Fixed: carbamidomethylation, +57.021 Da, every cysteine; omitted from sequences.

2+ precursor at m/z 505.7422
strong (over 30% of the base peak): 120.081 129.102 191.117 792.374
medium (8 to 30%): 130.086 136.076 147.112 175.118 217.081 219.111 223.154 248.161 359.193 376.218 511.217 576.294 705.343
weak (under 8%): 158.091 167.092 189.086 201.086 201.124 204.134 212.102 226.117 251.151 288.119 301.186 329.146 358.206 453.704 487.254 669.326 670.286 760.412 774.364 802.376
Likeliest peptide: AFSEAEQTK (0.99)
Mods: none; Elemental formula: C43H67N11O17; Error: -1.8 ppm; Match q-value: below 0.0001; Protein: eIF5-mimic protein 1 (Bzw2, Q9WTT7); Organism: Rattus norvegicus
Fragment ions: y1 (147.112), y2 (248.161), y3 (376.218), y5 (576.294), y6 (705.343), y7 (792.374), b2 (219.111), y1-H2O (129.102), y1-NH3 (130.086), y3-H2O (358.206), y3-NH3 (359.193), y4-H2O (487.254), y7-H2O (774.364), a2 (191.117), SE-CO internal (189.086), EA internal (201.086), SE internal (217.081), SEA internal (288.119), AEQ internal (329.146), imm(F) (120.081)

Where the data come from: Source organism: Rattus norvegicus. Protease for the digest: trypsin. Analysis was carried out on Q Exactive.